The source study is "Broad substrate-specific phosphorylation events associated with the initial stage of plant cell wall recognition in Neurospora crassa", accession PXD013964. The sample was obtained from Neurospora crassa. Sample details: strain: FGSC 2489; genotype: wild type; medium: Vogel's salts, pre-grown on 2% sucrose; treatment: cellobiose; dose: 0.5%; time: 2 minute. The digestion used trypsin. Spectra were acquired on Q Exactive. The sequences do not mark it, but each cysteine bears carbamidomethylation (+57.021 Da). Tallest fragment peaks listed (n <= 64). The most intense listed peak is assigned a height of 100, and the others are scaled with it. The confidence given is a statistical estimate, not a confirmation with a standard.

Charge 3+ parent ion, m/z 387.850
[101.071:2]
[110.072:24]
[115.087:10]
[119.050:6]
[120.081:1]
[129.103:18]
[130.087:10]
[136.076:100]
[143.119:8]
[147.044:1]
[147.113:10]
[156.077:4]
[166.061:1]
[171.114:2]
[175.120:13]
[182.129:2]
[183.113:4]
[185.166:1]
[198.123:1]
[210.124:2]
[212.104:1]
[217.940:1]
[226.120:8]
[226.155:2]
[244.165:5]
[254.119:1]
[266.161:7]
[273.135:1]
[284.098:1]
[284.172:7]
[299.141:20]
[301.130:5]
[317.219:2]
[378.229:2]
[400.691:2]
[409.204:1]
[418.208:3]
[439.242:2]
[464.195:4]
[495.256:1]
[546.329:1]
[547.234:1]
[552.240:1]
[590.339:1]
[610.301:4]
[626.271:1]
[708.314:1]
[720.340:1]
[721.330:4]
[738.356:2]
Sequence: YYPQYYHK, 0.99
Mods: none; Theoretical neutral mass: 1160.5291 Da; Matched intensity: 73%; Bonds covered: 5 of 7; Protein's organism: Neurospora crassa; Precursor neutral mass: 1160.528 Da; Order not fixed by the main ion series: none
Marked peaks: 101.071 (Q immonium), 110.072 (H immonium), 129.103 (y1-H2O), 130.087 (y1-NH3), 136.076 (Y immonium), 147.113 (y1), 198.123 (int(PQ-CO)), 226.120 (int(PQ)), 266.161 (y2-H2O), 273.135 (int(YH-CO)), 284.172 (y2), 299.141 (a2), 301.130 (int(YH)), 418.208 (y6^2+), 464.195 (int(YYH)), 552.240 (b4), 610.301 (y4), 721.330 (y5-NH3), 738.356 (y5)